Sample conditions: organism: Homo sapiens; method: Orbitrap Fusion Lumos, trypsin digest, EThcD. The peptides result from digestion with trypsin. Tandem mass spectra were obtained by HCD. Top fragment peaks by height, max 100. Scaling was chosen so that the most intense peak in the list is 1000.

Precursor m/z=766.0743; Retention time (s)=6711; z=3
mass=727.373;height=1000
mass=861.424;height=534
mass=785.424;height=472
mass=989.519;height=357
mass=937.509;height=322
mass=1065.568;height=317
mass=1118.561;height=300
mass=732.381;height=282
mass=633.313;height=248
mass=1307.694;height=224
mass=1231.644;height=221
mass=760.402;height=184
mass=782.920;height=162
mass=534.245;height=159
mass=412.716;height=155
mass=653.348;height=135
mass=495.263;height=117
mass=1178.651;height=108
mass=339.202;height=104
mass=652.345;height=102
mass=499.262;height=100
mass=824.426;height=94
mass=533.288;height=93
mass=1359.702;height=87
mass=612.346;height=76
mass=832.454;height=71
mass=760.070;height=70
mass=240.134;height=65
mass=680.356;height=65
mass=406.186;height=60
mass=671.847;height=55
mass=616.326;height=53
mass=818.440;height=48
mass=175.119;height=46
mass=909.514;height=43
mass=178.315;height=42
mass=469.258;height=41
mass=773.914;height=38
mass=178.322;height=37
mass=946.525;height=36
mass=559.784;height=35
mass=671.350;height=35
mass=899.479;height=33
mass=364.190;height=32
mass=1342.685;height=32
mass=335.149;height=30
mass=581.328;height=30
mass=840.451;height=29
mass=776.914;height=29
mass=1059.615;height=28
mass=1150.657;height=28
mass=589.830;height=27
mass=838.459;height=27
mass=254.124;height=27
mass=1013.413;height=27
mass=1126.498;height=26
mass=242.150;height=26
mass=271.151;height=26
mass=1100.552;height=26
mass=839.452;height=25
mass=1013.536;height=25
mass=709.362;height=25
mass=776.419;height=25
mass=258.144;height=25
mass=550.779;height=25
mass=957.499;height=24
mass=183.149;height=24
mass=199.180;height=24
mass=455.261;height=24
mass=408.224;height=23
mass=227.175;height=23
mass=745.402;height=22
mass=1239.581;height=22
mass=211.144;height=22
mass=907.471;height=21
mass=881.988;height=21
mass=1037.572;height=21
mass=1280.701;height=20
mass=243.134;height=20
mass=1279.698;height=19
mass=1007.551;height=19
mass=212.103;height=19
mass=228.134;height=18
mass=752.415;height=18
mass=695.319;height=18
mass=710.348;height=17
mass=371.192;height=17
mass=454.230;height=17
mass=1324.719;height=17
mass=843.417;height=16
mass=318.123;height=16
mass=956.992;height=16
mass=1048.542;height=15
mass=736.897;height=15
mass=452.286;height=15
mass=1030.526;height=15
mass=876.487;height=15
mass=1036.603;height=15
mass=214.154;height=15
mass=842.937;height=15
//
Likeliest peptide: NRLDIDPLQLEKEVVQAC[Carbamidomethyl]R
Confidence: 0.50
Runners-up: NRIDIDPLQLEKEVVQAC[Carbamidomethyl]R 0.50
Neutral mass: 2295.201 Da
Peak identities for the leading candidate: 175.119: y1, 335.149: y2, 406.186: y3, 534.245: y4, 633.313: y5, 732.381: y6, 861.424: y7, 989.519: y8, 495.263: y8^2+, 1118.561: y9, 559.784: y9^2+, 1231.644: y10, 616.326: y10^2+, 1359.702: y11, 680.356: y11^2+, 736.897: y12^2+, 785.424: y13^2+, 842.937: y14^2+, 899.479: y15^2+, 956.992: y16^2+, 1013.536: y17^2+, 271.151: b2, 499.262: b4, 612.346: b5, 727.373: b6, 364.190: b6^2+, 824.426: b7, 412.716: b7^2+, 937.509: b8, 469.258: b8^2+, 1065.568: b9, 533.288: b9^2+, 1178.651: b10, 589.830: b10^2+, 1307.694: b11, 782.920: b13^2+, 832.454: b14^2+, 881.988: b15^2+, 318.123: y2-NH3, 843.417: y7-H2O, 1100.552: y9-H2O, 550.779: y9-H2O^2+, 1342.685: y11-NH3, 671.350: y11-H2O^2+, 671.847: y11-NH3^2+, 776.419: y13-H2O^2+, 776.914: y13-NH3^2+, 254.124: b2-NH3, 709.362: b6-H2O, 710.348: b6-NH3, 1048.542: b9-NH3, 773.914: b13-H2O^2+, 909.514: a8, 1037.572: a9, 1150.657: a10, 1279.698: a11, 760.070: precursor-H2O^3+, 760.402: precursor-NH3^3+, 183.149: int. PL-CO, 211.144: int. PL, 214.154: int. LQ-CO, 228.134: int. VQ, 240.134: int. EK-H2O, 242.150: int. LQ, 243.134: int. LE, 258.144: int. EK, 339.202: int. PLQ, 371.192: int. QLE, 452.286: int. PLQL, 454.230: int. DPLQ, 581.328: int. PLQLE, 957.499: y16^2+ M+1, 1280.701: a11 M+1